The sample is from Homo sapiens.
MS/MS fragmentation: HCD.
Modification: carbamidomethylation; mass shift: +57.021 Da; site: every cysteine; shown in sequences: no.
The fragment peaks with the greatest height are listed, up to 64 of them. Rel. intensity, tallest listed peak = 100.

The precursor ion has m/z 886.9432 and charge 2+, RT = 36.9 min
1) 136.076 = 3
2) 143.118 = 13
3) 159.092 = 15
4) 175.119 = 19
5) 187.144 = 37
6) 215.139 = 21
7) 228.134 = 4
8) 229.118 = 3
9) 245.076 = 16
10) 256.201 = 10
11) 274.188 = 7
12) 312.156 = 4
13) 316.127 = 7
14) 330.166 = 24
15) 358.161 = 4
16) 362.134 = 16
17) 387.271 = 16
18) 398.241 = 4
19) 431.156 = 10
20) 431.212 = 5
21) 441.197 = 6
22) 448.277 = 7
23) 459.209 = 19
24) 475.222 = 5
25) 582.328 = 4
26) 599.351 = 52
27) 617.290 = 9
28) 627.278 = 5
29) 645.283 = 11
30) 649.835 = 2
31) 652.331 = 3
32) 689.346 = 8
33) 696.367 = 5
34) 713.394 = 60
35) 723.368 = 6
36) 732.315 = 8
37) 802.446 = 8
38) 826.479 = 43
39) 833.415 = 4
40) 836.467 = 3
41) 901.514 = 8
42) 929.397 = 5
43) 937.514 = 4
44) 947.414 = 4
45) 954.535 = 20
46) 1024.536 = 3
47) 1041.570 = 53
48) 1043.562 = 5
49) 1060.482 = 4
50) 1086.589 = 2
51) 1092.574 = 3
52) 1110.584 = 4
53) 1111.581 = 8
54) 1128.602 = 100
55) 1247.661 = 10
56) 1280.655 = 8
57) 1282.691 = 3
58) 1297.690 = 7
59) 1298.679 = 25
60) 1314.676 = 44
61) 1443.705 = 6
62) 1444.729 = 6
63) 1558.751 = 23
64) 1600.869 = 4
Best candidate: TLN[Deamidated]EWSSQINPDLVR 99%
Mods: deamidation on N3; Molecular formula: C77H121N21O27; Theoretical neutral mass: 1771.8741 Da; Bonds covered: 12 of 14; Protein match: Glutamate--cysteine ligase regulatory subunit (GCLM, P48507); Position in protein: 50-64; Organism: Homo sapiens; Observed mass: 1771.872 Da; Residues whose order the peaks leave open: T1-L2, P11-D12
Identified fragments: 159.092 (W immonium), 175.119 (y1), 187.144 (a2), 215.139 (b2), 228.134 (int IN), 229.118 (int LN[Deamidated]), 245.076 (int N[Deamidated]E), 274.188 (y2), 312.156 (b3-18), 316.127 (int EW), 330.166 (b3), 358.161 (int LN[Deamidated]E), 387.271 (y3), 431.156 (int N[Deamidated]EW), 431.212 (a4), 441.197 (b4-18), 459.209 (b4), 582.328 (y5-17), 599.351 (y5), 617.290 (a5), 627.278 (b5-18), 645.283 (b5), 696.367 (y6-17), 713.394 (y6), 732.315 (b6), 826.479 (y7), 929.397 (b8-18), 937.514 (y8-17), 947.414 (b8), 954.535 (y8), 1024.536 (y9-17), 1041.570 (y9), 1110.584 (y10-18), 1111.581 (y10-17), 1128.602 (y10), 1314.676 (y11), 1558.751 (y13)